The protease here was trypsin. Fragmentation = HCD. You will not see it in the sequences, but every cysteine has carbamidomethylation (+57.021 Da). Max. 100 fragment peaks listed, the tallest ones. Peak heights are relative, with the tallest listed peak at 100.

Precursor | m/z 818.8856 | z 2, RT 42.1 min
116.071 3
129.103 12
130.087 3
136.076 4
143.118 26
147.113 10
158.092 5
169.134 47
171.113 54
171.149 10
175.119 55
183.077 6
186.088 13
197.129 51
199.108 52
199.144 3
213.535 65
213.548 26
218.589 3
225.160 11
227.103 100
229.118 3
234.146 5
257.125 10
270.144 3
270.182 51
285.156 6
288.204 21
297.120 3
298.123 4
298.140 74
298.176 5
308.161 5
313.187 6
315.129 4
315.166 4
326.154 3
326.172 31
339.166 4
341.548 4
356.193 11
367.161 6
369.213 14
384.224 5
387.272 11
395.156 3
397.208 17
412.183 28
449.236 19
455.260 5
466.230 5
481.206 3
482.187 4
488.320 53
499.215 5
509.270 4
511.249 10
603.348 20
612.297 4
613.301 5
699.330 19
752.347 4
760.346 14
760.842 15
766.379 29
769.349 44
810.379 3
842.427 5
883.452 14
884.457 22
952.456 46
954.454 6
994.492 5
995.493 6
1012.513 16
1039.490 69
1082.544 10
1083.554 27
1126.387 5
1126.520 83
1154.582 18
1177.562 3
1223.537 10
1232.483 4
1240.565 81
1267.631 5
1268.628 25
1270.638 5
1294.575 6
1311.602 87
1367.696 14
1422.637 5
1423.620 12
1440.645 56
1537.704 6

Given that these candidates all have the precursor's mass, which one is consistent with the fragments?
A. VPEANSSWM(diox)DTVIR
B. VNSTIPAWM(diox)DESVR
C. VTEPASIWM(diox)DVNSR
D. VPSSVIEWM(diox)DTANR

The answer is VPEANSSWM(diox)DTVIR, option A.

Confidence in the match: 90%
Annotated peaks:
| m/z | ion |
|---|---|
| 175.119 | y1 |
| 288.204 | y2 |
| 387.272 | y3 |
| 488.320 | y4 |
| 603.348 | y5 |
| 766.379 | y6 |
| 952.456 | y7 |
| 1039.490 | y8 |
| 1126.520 | y9 |
| 1240.565 | y10 |
| 1311.602 | y11 |
| 1440.645 | y12 |
| 1537.704 | y13 |
| 769.349 | y13++ |
| 197.129 | b2 |
| 326.172 | b3 |
| 397.208 | b4 |
| 511.249 | b5 |
| 158.092 | y1-NH3 |
| 1223.537 | y10-NH3 |
| 1294.575 | y11-NH3 |
| 1422.637 | y12-H2O |
| 1423.620 | y12-NH3 |
| 760.346 | y13-H2O++ |
| 760.842 | y13-NH3++ |
| 308.161 | b3-H2O |
| 1232.483 | b11-H2O |
| 169.134 | a2 |
| 298.176 | a3 |
| 369.213 | a4 |
| 810.379 | parent-NH3++ |
| 186.088 | internal-AN |
| 199.108 | internal-PE-CO |
| 227.103 | internal-PE |
| 297.120 | internal-EAN-H2O |
| 298.140 | internal-PEA |
| 315.129 | internal-EAN |
| 412.183 | internal-PEAN |
| 499.215 | internal-PEANS |